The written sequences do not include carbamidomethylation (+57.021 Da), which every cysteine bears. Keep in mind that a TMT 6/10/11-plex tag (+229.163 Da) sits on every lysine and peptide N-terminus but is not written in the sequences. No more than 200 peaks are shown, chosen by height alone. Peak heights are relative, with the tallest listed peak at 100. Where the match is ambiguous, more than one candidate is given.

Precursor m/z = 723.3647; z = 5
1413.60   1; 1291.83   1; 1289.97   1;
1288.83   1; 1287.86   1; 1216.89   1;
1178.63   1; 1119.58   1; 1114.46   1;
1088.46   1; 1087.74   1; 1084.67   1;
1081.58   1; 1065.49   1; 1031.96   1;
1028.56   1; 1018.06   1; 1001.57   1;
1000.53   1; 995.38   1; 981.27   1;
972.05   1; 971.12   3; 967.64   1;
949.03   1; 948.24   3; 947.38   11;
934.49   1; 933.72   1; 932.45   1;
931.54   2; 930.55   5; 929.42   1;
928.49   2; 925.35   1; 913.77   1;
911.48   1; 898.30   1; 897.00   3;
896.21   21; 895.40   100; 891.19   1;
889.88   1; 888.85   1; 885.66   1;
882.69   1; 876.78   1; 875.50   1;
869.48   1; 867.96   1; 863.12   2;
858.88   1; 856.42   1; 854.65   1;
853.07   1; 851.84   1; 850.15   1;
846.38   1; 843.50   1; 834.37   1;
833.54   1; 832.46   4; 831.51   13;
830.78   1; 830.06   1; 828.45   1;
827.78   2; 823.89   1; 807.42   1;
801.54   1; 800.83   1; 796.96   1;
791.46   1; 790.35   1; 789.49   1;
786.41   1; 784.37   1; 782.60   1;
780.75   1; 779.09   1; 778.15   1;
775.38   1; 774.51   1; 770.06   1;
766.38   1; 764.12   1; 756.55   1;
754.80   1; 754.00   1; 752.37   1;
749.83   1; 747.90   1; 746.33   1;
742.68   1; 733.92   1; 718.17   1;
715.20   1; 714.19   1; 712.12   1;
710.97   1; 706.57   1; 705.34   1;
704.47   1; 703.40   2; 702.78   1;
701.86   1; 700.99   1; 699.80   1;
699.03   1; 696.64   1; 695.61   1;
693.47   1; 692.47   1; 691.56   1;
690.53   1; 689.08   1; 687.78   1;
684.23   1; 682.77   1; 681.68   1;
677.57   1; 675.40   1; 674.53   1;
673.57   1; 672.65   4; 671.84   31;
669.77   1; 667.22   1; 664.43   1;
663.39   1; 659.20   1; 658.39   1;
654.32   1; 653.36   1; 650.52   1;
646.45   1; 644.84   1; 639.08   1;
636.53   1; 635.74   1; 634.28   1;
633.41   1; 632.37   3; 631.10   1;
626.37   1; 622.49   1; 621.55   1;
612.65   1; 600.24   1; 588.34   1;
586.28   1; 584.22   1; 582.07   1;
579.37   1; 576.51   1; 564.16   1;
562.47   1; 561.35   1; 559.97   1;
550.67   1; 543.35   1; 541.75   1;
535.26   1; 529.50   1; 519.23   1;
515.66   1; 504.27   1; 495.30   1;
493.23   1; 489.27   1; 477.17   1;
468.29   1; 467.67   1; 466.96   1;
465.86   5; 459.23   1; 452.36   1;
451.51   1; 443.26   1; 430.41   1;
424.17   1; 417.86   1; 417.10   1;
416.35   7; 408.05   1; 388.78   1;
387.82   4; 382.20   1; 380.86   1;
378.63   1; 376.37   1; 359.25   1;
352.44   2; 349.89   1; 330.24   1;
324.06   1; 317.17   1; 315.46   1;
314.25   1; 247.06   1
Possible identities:
- SIMAAAGVPVVEGYHGEDQSDQCLKEHAR (confidence 0.90)
Molecular formula: C148[13C]8H248N42[15N]2O50S2
Error: +0.1 ppm
Cleavages seen: 6 of 28
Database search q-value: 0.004
From protein: Methylcrotonoyl-CoA carboxylase subunit alpha, mitochondrial (MCCC1, Q96RQ3)
Residues: 168-196
Measured neutral mass: 3611.787 Da
Order not shown by the fragments: S1-A4, P9-D18, Q19-R29
Annotated peaks: 895.40 y21+++, 671.84 b18+++, 831.51 b7, 947.38 y23+++, 416.35 b7++, 465.86 b8++, 930.55 b8, 832.46 b7 M+1, 387.82 b6++, 971.12 y24+++, 632.37 b4, 352.44 b5++, 928.49 y22+++, 931.54 b8 M+1, 633.41 b4 M+1

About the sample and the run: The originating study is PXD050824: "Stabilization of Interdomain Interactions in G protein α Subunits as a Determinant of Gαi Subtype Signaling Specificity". The specimen is from Homo sapiens. The protease used was trypsin. The spectra come from Orbitrap Fusion, and fragmentation was by CID. Fragment m/z values are accurate only to about 0.5.